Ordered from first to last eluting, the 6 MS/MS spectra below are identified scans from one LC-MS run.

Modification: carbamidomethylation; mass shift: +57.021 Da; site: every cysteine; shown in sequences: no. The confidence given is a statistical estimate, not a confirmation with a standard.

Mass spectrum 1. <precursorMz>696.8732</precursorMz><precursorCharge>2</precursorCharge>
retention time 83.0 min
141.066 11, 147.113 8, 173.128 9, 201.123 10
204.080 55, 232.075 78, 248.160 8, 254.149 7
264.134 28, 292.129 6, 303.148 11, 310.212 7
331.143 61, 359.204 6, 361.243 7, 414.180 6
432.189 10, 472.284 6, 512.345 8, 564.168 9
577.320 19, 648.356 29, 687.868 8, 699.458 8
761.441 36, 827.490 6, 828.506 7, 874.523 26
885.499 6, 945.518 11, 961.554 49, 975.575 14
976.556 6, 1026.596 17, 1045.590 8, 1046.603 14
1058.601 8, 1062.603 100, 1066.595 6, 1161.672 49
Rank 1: CAVTSLLASELTK - confident, 99%
Peak assignments: y1 = 147.113, int. VT-CO = 173.128, int. VT = 201.123, a2 = 204.080, b2 = 232.075, y2 = 248.160, a3 = 303.148, b3 = 331.143, y3 = 361.243, b4-H2O = 414.180, b4 = 432.189, y5 = 577.320, y6 = 648.356, p-H2O++ = 687.868, y7 = 761.441, y8 = 874.523, y9 = 961.554, y10 = 1062.603, y11 = 1161.672

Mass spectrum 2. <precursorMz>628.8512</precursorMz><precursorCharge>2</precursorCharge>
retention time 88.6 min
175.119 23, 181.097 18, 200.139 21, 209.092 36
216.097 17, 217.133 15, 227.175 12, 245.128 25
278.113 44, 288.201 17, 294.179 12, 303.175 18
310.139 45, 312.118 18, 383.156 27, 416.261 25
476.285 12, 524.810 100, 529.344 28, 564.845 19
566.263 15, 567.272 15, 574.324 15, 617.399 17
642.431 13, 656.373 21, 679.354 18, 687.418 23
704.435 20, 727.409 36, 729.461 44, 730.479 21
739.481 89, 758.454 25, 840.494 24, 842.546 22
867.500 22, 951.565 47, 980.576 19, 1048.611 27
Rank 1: (-17.03)-QPPPDPLLLQR - confident, 99%
Peak assignments: y1 = 175.119, a2 = 181.097, b2 = 209.092, int. LL = 227.175, y2 = 303.175, int. PPD = 310.139, y3 = 416.261, y8++ = 476.285, y9++ = 524.810, y4 = 529.344, y5 = 642.431, y6 = 739.481, y8 = 951.565, y9 = 1048.611

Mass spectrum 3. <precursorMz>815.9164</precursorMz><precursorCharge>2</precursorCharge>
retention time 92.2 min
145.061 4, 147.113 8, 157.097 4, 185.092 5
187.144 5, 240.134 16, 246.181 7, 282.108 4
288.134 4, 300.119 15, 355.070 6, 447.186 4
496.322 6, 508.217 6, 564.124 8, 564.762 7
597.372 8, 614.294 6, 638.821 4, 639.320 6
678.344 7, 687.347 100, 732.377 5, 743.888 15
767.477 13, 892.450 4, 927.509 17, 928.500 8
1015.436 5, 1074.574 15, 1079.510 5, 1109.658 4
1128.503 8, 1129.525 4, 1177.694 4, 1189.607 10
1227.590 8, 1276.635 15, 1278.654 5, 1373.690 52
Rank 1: (+43.01)-TLPSDFCGLTHLVK - confident, 99%
Peak assignments: b1 = 145.061, y1 = 147.113, int. PS-CO = 157.097, int. PS = 185.092, b2-H2O = 240.134, y2 = 246.181, int. PSD-H2O = 282.108, int. PSD = 300.119, int. PSDF = 447.186, y4 = 496.322, y5 = 597.372, y11++ = 638.821, y11++ isotope = 639.320, y12-H2O++ = 678.344, y12++ = 687.347, y13++ = 743.888, y7 = 767.477, y8 = 927.509, y9 = 1074.574, y10 = 1189.607, y11 = 1276.635, y12 = 1373.690

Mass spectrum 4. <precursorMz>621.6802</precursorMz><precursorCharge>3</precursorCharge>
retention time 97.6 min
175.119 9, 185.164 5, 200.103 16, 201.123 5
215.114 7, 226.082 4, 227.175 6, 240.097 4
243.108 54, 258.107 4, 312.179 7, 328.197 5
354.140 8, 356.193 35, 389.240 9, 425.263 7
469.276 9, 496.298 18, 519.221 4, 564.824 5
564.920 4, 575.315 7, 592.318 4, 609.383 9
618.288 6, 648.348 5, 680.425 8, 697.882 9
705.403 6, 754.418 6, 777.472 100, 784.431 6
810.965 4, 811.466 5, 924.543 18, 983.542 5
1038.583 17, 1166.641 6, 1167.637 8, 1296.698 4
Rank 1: (+43.01)-AQLLVEQNFPAIAIHR - confident, 99%
Peak assignments: y1 = 175.119, a2 = 215.114, b2-NH3 = 226.082, int. LL = 227.175, int. EQ-H2O = 240.097, b2 = 243.108, int. EQ = 258.107, y2 = 312.179, a3 = 328.197, b3 = 356.193, y7++ = 389.240, y3 = 425.263, b4 = 469.276, y4 = 496.298, int. EQNF = 519.221, y10-NH3++ = 575.315, y5 = 609.383, y11++ = 648.348, y6 = 680.425, y12++ = 697.882, y13++ = 754.418, y7 = 777.472, y14++ = 810.965, y14++ isotope = 811.466, y8 = 924.543, y9 = 1038.583, y10 = 1166.641, y10 isotope = 1167.637

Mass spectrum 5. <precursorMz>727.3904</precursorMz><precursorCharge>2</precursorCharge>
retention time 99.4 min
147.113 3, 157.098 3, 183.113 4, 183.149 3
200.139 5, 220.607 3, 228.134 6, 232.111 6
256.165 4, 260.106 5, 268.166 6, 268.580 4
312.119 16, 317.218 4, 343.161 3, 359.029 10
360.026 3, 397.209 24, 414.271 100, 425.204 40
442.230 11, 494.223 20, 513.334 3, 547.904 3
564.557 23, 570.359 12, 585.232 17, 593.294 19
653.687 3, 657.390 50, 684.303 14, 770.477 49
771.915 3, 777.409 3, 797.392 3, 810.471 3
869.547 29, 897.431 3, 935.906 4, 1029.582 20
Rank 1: (-17.03)-QEALCVISGVPGLK - confident, 99%
Peak assignments: y1 = 147.113, int. GV = 157.098, int. CV-CO = 232.111, int. CV = 260.106, int. PGL = 268.166, b3 = 312.119, y3 = 317.218, a4 = 397.209, y4 = 414.271, b4 = 425.204, y5 = 513.334, y6 = 570.359, b5 = 585.232, y7 = 657.390, b6 = 684.303, y8 = 770.477, b7 = 797.392, y9 = 869.547, y10 = 1029.582

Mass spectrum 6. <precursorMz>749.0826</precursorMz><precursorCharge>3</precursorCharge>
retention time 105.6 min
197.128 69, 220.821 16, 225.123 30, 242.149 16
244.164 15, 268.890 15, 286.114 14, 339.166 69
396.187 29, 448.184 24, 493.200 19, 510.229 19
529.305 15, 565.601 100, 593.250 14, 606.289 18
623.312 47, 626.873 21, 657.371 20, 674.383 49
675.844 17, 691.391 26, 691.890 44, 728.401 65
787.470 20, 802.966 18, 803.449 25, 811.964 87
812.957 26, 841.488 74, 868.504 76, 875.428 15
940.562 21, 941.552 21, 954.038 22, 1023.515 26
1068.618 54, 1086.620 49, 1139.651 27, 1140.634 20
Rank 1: (-17.03)-QLNGNLQLELAQVLAQERPK - confident, 99%
Peak assignments: a2 = 197.128, b2 = 225.123, int. LQ = 242.149, y2 = 244.164, int. NGN = 286.114, b3 = 339.166, b4 = 396.187, b5-NH3 = 493.200, b5 = 510.229, y4 = 529.305, b6-NH3 = 606.289, b6 = 623.312, y11++ = 626.873, y5 = 657.371, y12++ = 691.391, y12++ isotope = 691.890, y6 = 728.401, y14-H2O++ = 802.966, y14-NH3++ = 803.449, y14++ = 811.964, y7 = 841.488, y15++ = 868.504, y8 = 940.562, y17++ = 954.038, y9 = 1068.618, y10 = 1139.651

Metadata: Taxonomy: Homo sapiens. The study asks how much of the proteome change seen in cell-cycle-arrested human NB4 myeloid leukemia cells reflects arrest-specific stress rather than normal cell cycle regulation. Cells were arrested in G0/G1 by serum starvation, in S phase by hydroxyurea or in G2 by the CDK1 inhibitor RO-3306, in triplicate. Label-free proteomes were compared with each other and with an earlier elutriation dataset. The sample: strain: NB4; material: cells; medium: RPMI-1640; method: label-free nanoLC-MS/MS, Q Exactive, Top10 HCD. Ions fragmented via HCD.